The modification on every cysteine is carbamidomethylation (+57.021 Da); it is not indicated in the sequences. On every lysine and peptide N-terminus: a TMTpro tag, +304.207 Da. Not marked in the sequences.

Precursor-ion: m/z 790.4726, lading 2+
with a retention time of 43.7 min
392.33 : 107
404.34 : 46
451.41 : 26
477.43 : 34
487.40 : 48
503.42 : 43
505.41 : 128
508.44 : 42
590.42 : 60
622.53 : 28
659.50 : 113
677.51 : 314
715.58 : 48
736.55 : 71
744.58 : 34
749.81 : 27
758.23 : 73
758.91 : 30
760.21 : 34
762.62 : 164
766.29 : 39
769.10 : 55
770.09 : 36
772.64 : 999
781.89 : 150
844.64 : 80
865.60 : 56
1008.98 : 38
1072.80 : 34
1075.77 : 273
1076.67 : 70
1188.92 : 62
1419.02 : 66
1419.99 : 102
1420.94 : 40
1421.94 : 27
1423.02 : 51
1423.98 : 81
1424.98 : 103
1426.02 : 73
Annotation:
* 451.41 = y1
* 508.44 = y2
* 622.53 = y3
* 736.55 = y4
* 865.60 = y5
* 1075.77 = y7
* 1188.92 = y8
* 392.33 = b1
* 505.41 = b2
* 715.58 = b4
* 844.64 = b5
* 1072.80 = b7
* 487.40 = b2-18
* 477.43 = a2
* 781.89 = precursor-18^2
* 1076.67 = y7 13C
Plausible peptides:
1. SLPLENNGK (prob. 99%)
Elemental formula: C57[13C]14H120N14[15N]4O21; Theoretical neutral mass: 1578.9227 Da; Precursor mass error: +5.1 ppm; Source protein: BRCA1-associated RING domain protein 1 (BARD1, Q99728); Position in protein: 313-321; Residues the ladder does not order: P3-L4

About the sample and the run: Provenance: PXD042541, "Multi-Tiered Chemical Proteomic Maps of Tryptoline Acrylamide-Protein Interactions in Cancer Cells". Sample organism: Homo sapiens. Sample details: strain: Ramos; material: cells. The peptides come from proteins digested with trypsin. Fragmentation was done with CID. Fragment tolerance: 0.5 m/z.